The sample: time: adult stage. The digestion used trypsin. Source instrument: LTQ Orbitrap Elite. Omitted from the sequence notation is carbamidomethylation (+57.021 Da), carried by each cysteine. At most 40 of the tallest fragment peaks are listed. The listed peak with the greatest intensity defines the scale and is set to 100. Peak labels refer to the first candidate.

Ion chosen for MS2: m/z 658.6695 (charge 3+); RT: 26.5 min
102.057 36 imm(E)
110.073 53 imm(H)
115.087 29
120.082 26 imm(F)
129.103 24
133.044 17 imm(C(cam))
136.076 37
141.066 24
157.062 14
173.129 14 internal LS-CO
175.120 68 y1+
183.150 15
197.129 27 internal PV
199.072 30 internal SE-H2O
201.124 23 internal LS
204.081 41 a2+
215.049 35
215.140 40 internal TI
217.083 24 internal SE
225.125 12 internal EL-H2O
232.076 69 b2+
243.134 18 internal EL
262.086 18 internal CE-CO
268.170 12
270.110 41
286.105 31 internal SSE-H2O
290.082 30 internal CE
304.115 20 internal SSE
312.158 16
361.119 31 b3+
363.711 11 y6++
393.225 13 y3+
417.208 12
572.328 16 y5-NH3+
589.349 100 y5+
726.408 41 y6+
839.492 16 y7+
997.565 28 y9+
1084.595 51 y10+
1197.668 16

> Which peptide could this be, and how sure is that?
  ACELSSELSGTIHPVAFR (prob. 99%)

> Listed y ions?
y1, y3, y5, y6, y7, y9 and y10.